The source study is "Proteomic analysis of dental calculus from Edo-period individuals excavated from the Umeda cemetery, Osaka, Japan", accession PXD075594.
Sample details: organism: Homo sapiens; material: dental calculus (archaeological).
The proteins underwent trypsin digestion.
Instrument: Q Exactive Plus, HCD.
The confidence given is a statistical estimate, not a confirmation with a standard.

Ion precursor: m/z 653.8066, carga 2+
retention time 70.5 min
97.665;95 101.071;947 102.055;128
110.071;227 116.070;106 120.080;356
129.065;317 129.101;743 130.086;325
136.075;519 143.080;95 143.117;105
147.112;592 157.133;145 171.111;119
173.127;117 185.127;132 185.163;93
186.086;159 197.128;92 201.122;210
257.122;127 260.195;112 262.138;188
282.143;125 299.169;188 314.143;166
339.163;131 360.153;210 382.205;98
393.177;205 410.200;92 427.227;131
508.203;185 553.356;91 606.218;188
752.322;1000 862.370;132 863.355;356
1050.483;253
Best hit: GAQGLQPFDMDK (confident, 99%)
Modifications: none
Monoisotopic mass: 1305.6023 Da
Mass error: -2.8 ppm
Cleavages seen: 9 of 11
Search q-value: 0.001
Precursor neutral mass: 1305.599 Da
What each peak is: 752.322 = y6; 101.071 = a2; 129.101 = y1-H2O; 147.112 = y1; 120.080 = imm F; 863.355 = y7-NH3; 130.086 = y1-NH3; 129.065 = b2; 1050.483 = y9; 360.153 = internal PFD; 393.177 = y3; 299.169 = internal QGL; 606.218 = internal PFDMD; 262.138 = y2; 508.203 = y4; 314.143 = b4; 186.086 = internal QG; 862.370 = y7-H2O; 427.227 = b5; 257.122 = b3; 171.111 = internal GL; 143.117 = internal GL-CO; 410.200 = b5-NH3